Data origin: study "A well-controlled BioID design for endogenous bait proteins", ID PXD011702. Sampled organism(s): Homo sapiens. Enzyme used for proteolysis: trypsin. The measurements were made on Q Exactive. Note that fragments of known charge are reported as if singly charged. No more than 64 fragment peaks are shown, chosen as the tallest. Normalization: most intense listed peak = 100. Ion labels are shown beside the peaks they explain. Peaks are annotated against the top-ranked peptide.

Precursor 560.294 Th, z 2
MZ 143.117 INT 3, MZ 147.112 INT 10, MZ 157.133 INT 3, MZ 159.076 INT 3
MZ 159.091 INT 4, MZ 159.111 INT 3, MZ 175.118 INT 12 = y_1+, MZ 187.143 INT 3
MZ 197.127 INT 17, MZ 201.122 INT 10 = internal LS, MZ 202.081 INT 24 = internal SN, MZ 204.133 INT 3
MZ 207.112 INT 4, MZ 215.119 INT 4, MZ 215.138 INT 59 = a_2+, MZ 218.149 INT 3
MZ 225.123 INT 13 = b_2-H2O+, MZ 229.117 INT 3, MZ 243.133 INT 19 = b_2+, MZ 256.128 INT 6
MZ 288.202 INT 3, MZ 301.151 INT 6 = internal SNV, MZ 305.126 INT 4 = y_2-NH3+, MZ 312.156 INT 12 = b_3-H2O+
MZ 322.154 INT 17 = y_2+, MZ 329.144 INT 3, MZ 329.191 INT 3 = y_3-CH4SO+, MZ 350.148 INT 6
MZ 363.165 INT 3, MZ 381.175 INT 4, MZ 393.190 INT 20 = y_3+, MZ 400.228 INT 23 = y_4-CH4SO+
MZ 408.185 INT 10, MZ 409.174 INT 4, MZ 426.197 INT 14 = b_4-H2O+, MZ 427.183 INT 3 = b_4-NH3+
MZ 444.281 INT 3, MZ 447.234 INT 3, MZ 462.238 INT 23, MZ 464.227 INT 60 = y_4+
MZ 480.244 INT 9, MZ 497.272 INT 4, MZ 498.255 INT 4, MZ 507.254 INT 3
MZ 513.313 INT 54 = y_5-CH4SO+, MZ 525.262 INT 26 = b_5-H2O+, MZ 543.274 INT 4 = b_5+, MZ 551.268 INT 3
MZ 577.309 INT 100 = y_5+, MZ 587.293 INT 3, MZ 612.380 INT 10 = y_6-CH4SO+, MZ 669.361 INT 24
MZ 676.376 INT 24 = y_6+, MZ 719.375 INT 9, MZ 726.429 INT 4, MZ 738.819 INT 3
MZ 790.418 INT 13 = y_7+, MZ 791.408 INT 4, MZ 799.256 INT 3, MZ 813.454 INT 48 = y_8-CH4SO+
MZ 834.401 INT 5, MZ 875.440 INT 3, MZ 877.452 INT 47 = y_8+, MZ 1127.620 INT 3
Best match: ELSNVLAAM(+15.99)R
Confidence: 0.99
PTMs: oxidation on M9 | Monoisotopic mass: 1118.5754 Da | Backbone bonds with an ion: 8 of 9 | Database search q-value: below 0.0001 | Species: Homo sapiens | Measured neutral mass: 1118.573 Da | Termini: one end was not made by the enzyme | Stretches of unproven order: E1-L2